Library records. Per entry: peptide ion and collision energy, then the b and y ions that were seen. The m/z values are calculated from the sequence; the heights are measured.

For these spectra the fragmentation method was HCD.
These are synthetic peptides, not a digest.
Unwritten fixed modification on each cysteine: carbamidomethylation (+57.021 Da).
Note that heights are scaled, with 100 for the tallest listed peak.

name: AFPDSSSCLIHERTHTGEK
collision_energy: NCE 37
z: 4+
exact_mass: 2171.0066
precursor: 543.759
peak_list:
  - mz: 147.113
    intensity: 100
    ion: "y1"
  - mz: 547.771
    intensity: 52
    ion: "y9^2"
  - mz: 604.313
    intensity: 48
    ion: "y10^2"
  - mz: 434.225
    intensity: 45
    ion: "y4"
  - mz: 928.931
    intensity: 39
    ion: "y16^2"
  - mz: 219.113
    intensity: 35
    ion: "b2"
  - mz: 660.855
    intensity: 34
    ion: "y11^2"
  - mz: 740.870
    intensity: 33
    ion: "y12^2"
  - mz: 827.902
    intensity: 33
    ion: "y14^2"
  - mz: 581.281
    intensity: 29
    ion: "y15^3"
  - mz: 333.177
    intensity: 28
    ion: "y3"
  - mz: 871.418
    intensity: 25
    ion: "y15^2"
  - mz: 1094.534
    intensity: 25
    ion: "y9"
  - mz: 479.241
    intensity: 17
    ion: "y8^2"
  - mz: 316.166
    intensity: 17
    ion: "b3"

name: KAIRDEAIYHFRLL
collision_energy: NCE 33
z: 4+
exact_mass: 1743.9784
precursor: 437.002
peak_list:
  - mz: 548.355
    intensity: 100
    ion: "y4"
  - mz: 539.635
    intensity: 89
    ion: "y13^3"
  - mz: 343.211
    intensity: 55
    ion: "y5^2"
  - mz: 685.414
    intensity: 51
    ion: "y5"
  - mz: 132.102
    intensity: 31
    ion: "y1"
  - mz: 401.287
    intensity: 26
    ion: "y3"
  - mz: 848.478
    intensity: 21
    ion: "y6"
  - mz: 424.742
    intensity: 19
    ion: "y6^2"
  - mz: 515.956
    intensity: 18
    ion: "y12^3"
  - mz: 478.261
    intensity: 11
    ion: "y11^3"
  - mz: 392.719
    intensity: 8
    ion: "b7^2"
  - mz: 516.803
    intensity: 7
    ion: "y8^2"
  - mz: 784.431
    intensity: 6
    ion: "b7"
  - mz: 449.261
    intensity: 6
    ion: "b8^2"
  - mz: 897.515
    intensity: 4
    ion: "b8"
  - mz: 245.186
    intensity: 4
    ion: "y2"
  - mz: 481.285
    intensity: 3
    ion: "y7^2"
  - mz: 357.201
    intensity: 2
    ion: "b6^2"

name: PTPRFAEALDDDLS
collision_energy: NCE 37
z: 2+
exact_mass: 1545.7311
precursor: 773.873
peak_list:
  - mz: 1328.612
    intensity: 100
    ion: "b12"
  - mz: 870.447
    intensity: 87
    ion: "b8"
  - mz: 199.108
    intensity: 73
    ion: "b2"
  - mz: 799.410
    intensity: 70
    ion: "b7"
  - mz: 435.727
    intensity: 41
    ion: "b8^2"
  - mz: 1098.558
    intensity: 29
    ion: "b10"
  - mz: 983.531
    intensity: 28
    ion: "b9"
  - mz: 219.134
    intensity: 27
    ion: "y2"
  - mz: 1213.585
    intensity: 22
    ion: "b11"
  - mz: 400.208
    intensity: 20
    ion: "b7^2"
  - mz: 670.367
    intensity: 18
    ion: "b6"
  - mz: 1348.638
    intensity: 16
    ion: "y12"
  - mz: 452.262
    intensity: 15
    ion: "b4"
  - mz: 549.783
    intensity: 13
    ion: "b10^2"
  - mz: 664.810
    intensity: 10
    ion: "b12^2"
  - mz: 607.296
    intensity: 8
    ion: "b11^2"
  - mz: 599.330
    intensity: 7
    ion: "b5"
  - mz: 492.269
    intensity: 4
    ion: "b9^2"
  - mz: 106.050
    intensity: 4
    ion: "y1"
  - mz: 296.160
    intensity: 2
    ion: "b3"
  - mz: 334.161
    intensity: 1
    ion: "y3"

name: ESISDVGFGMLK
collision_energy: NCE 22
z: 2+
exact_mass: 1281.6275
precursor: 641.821
peak_list:
  - mz: 866.444
    intensity: 100
    ion: "y8"
  - mz: 147.113
    intensity: 43
    ion: "y1"
  - mz: 217.082
    intensity: 22
    ion: "b2"
  - mz: 417.198
    intensity: 14
    ion: "b4"
  - mz: 1136.529
    intensity: 13
    ion: "b11"
  - mz: 953.476
    intensity: 12
    ion: "y9"
  - mz: 260.197
    intensity: 9
    ion: "y2"
  - mz: 433.726
    intensity: 3
    ion: "y8^2"
  - mz: 330.166
    intensity: 3
    ion: "b3"

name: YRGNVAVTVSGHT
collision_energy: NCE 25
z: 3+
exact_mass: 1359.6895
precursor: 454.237
peak_list:
  - mz: 661.342
    intensity: 100
    ion: "b6"
  - mz: 601.294
    intensity: 95
    ion: "y6"
  - mz: 401.178
    intensity: 65
    ion: "y4"
  - mz: 590.305
    intensity: 61
    ion: "b5"
  - mz: 700.362
    intensity: 49
    ion: "y7"
  - mz: 500.246
    intensity: 45
    ion: "y5"
  - mz: 760.410
    intensity: 36
    ion: "b7"
  - mz: 331.174
    intensity: 30
    ion: "b6^2"
  - mz: 431.233
    intensity: 14
    ion: "b8^2"
  - mz: 314.146
    intensity: 13
    ion: "y3"
  - mz: 301.151
    intensity: 13
    ion: "y6^2"
  - mz: 491.236
    intensity: 12
    ion: "b4"
  - mz: 257.124
    intensity: 9
    ion: "y2"
  - mz: 861.458
    intensity: 9
    ion: "b8"
  - mz: 350.685
    intensity: 9
    ion: "y7^2"
  - mz: 295.656
    intensity: 8
    ion: "b5^2"
  - mz: 380.709
    intensity: 7
    ion: "b7^2"
  - mz: 120.066
    intensity: 5
    ion: "y1"
  - mz: 250.627
    intensity: 5
    ion: "y5^2"
  - mz: 771.400
    intensity: 4
    ion: "y8"
  - mz: 524.283
    intensity: 2
    ion: "b10^2"

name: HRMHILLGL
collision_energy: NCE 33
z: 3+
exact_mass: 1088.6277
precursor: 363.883
peak_list:
  - mz: 562.267
    intensity: 100
    ion: "b4"
  - mz: 281.637
    intensity: 47
    ion: "b4^2"
  - mz: 338.179
    intensity: 37
    ion: "b5^2"
  - mz: 132.102
    intensity: 31
    ion: "y1"
  - mz: 675.351
    intensity: 20
    ion: "b5"
  - mz: 189.123
    intensity: 17
    ion: "y2"
  - mz: 394.721
    intensity: 14
    ion: "b6^2"
  - mz: 294.167
    intensity: 4
    ion: "b2"
  - mz: 788.435
    intensity: 4
    ion: "b6"
  - mz: 425.208
    intensity: 4
    ion: "b3"
  - mz: 451.263
    intensity: 1
    ion: "b7^2"
  - mz: 213.108
    intensity: 1
    ion: "b3^2"

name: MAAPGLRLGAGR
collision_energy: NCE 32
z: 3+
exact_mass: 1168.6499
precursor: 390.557
peak_list:
  - mz: 519.812
    intensity: 100
    ion: "y11^2"
  - mz: 448.775
    intensity: 96
    ion: "y9^2"
  - mz: 484.293
    intensity: 72
    ion: "y10^2"
  - mz: 203.085
    intensity: 29
    ion: "b2"
  - mz: 400.248
    intensity: 21
    ion: "y8^2"
  - mz: 175.119
    intensity: 13
    ion: "y1"
  - mz: 473.283
    intensity: 11
    ion: "y5"
  - mz: 360.199
    intensity: 8
    ion: "y4"
  - mz: 274.122
    intensity: 7
    ion: "b3"
  - mz: 371.738
    intensity: 3
    ion: "y7^2"
  - mz: 303.178
    intensity: 1
    ion: "y3"
  - mz: 232.140
    intensity: 1
    ion: "y2"
  - mz: 315.196
    intensity: 1
    ion: "y6^2"
  - mz: 799.490
    intensity: 1
    ion: "y8"
  - mz: 896.542
    intensity: 1
    ion: "y9"
  - mz: 629.384
    intensity: 1
    ion: "y6"
  - mz: 405.736
    intensity: 1
    ion: "b8^2"
  - mz: 810.465
    intensity: 1
    ion: "b8"

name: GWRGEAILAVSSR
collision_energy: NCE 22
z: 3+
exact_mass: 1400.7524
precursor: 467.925
peak_list:
  - mz: 519.289
    intensity: 100
    ion: "y5"
  - mz: 770.394
    intensity: 85
    ion: "b7"
  - mz: 448.251
    intensity: 72
    ion: "y4"
  - mz: 349.183
    intensity: 46
    ion: "y3"
  - mz: 632.373
    intensity: 42
    ion: "y6"
  - mz: 657.310
    intensity: 29
    ion: "b6"
  - mz: 316.690
    intensity: 22
    ion: "y6^2"
  - mz: 442.243
    intensity: 19
    ion: "b8^2"
  - mz: 477.761
    intensity: 17
    ion: "b9^2"
  - mz: 385.701
    intensity: 17
    ion: "b7^2"
  - mz: 883.478
    intensity: 16
    ion: "b8"
  - mz: 954.516
    intensity: 11
    ion: "b9"
  - mz: 224.629
    intensity: 6
    ion: "y4^2"
  - mz: 260.148
    intensity: 5
    ion: "y5^2"
  - mz: 175.119
    intensity: 5
    ion: "y1"
  - mz: 262.151
    intensity: 5
    ion: "y2"
  - mz: 229.119
    intensity: 2
    ion: "b4^2"
  - mz: 586.273
    intensity: 2
    ion: "b5"
  - mz: 329.159
    intensity: 2
    ion: "b6^2"
  - mz: 457.231
    intensity: 1
    ion: "b4"
  - mz: 244.108
    intensity: 1
    ion: "b2"

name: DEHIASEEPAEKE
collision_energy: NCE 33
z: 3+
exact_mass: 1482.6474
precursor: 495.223
peak_list:
  - mz: 287.148
    intensity: 100
    ion: "y5^2"
  - mz: 573.288
    intensity: 86
    ion: "y5"
  - mz: 382.136
    intensity: 80
    ion: "b3"
  - mz: 495.220
    intensity: 45
    ion: "b4"
  - mz: 495.225
    intensity: 45
    ion: "y9^2"
  - mz: 566.257
    intensity: 42
    ion: "b5"
  - mz: 276.155
    intensity: 35
    ion: "y2"
  - mz: 476.235
    intensity: 33
    ion: "y4"
  - mz: 782.332
    intensity: 18
    ion: "b7"
  - mz: 653.289
    intensity: 18
    ion: "b6"
  - mz: 405.198
    intensity: 17
    ion: "y3"
  - mz: 148.060
    intensity: 10
    ion: "y1"
  - mz: 911.374
    intensity: 9
    ion: "b8"
  - mz: 702.330
    intensity: 3
    ion: "y6"
  - mz: 245.077
    intensity: 2
    ion: "b2"
  - mz: 391.669
    intensity: 1
    ion: "b7^2"
  - mz: 327.148
    intensity: 1
    ion: "b6^2"
  - mz: 456.191
    intensity: 1
    ion: "b8^2"